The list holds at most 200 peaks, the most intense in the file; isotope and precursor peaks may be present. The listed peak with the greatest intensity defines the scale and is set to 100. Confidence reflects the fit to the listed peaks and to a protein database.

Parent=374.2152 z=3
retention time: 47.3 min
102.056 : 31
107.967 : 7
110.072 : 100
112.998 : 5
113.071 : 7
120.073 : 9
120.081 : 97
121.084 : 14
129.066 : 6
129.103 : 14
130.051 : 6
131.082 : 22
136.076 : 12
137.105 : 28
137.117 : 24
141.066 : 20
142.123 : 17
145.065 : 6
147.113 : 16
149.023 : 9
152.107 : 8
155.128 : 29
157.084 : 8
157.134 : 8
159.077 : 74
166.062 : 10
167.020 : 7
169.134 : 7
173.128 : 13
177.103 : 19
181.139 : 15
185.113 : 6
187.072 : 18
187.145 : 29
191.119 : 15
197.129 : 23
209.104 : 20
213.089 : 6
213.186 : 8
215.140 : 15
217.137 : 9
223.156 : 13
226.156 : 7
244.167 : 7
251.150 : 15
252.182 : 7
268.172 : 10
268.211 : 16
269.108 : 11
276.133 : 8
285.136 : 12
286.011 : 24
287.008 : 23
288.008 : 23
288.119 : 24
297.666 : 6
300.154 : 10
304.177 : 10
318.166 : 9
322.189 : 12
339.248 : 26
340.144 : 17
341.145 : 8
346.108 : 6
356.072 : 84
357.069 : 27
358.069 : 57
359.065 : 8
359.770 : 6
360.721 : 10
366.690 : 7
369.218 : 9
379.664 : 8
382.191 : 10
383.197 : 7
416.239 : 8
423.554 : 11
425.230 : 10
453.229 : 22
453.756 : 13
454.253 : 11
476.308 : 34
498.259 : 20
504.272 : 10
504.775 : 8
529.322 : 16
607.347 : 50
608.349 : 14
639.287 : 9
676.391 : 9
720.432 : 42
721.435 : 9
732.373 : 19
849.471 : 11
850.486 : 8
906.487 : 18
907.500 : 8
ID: ITGEIMHALK[Label:13C(6)15N(2)], confident, 99%
Modified residues: a heavy SILAC label on K10; Calculated mass: 1119.6202 Da; Precursor mass error: +3.2 ppm; Intensity explained: 38%; Cleavages seen: 9 of 9; Protein match: PDZ and LIM domain protein 7 (PDLIM7, Q9NR12); Species: Homo sapiens; Neutral mass: 1119.624 Da; Order taken from the database: none
Peak identities: immonium E (102.056) | immonium H (110.072) | y1-H2O+ (137.117) | y1+ (155.128) | a2+ (187.145) | b2-H2O+ (197.129) | b2+ (215.140) | a3+ (244.167) | y2+ (268.211) | TGE internal (288.119) | GEI internal (300.154) | y5++ (304.177) | HAL internal (322.189) | y3+ (339.248) | MHA internal (340.144) | MHA internal M+1 (341.145) | y6++ (360.721) | IMH internal (382.191) | y7-H2O++ (416.239) | IMHA internal (453.229) | y8++ (453.756) | y4+ (476.308) | y9++ (504.272) | y9++ M+1 (504.775) | y5+ (607.347) | y5+ M+1 (608.349) | y6+ (720.432) | y6+ M+1 (721.435) | y7+ (849.471) | y8+ (906.487)

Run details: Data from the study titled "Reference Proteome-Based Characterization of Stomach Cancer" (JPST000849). Sample organism: Homo sapiens. Experimental condition: strain: SNU-16; material: cells; health: stomach cancer; fraction: fraction 6. The protein sample was treated with trypsin for digestion. The mass spectrometer used was Q Exactive, with HCD as the fragmentation method.